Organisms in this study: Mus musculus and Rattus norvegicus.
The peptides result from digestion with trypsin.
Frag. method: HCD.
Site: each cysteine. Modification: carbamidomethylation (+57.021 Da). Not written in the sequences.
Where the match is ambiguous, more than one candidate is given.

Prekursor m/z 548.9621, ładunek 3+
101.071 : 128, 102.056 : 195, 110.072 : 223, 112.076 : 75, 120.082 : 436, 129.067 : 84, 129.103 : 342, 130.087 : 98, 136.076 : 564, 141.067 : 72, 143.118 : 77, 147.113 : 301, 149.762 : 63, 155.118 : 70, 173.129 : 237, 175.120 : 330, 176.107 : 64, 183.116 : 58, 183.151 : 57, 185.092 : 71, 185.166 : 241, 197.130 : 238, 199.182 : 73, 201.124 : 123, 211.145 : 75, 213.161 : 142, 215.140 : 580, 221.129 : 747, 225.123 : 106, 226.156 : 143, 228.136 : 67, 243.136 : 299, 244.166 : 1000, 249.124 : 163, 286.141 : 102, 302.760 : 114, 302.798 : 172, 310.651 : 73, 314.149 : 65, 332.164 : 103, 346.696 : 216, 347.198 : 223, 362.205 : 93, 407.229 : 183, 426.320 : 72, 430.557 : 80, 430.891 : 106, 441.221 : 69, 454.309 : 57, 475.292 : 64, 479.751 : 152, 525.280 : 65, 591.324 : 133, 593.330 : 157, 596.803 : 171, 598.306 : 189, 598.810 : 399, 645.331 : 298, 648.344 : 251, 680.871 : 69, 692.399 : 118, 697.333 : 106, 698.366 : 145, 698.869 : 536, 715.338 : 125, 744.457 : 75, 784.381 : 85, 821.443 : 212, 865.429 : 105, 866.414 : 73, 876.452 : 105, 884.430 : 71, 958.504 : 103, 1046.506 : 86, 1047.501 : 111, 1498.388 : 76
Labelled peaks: y_1 +K at 147.11; y_2 +P at 244.17; y_3 +Y at 407.23; y_5 +SV at 593.33; y_6 +V at 692.40; y_7 +E at 821.44; y_8 +H at 958.50; y_8++ at 479.75; y_10++ +SF at 596.80; y_11++ +P at 645.33; y_11+++ at 430.56; b_2 +EL at 243.14; y_1-H2O at 129.10; y_1-NH3 at 130.09; y_2-H2O at 226.16; b_2-H2O at 225.12; a_1 at 102.06; a_2 at 215.14; LP-CO internal at 183.15; PS internal at 185.09; LP internal at 211.15; PSF-H2O internal at 314.15; PSF internal at 332.16; PSFHEV internal at 697.33; immonium H at 110.07; immonium F at 120.08; immonium Y at 136.08; y_11+++ isotope at 430.89
Top candidate: ELLPSFHEVSVYPK
Probability correct: 99%
PTMs: none
Formula: C78H117N17O22
Theoretical neutral mass: 1643.8559 Da
Matched intensity: 48%
Backbone bonds with an ion: 10 of 13
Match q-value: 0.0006
Neutral mass: 1643.864 Da
Order not shown by the fragments: E1-L2, S5-F6, S10-V11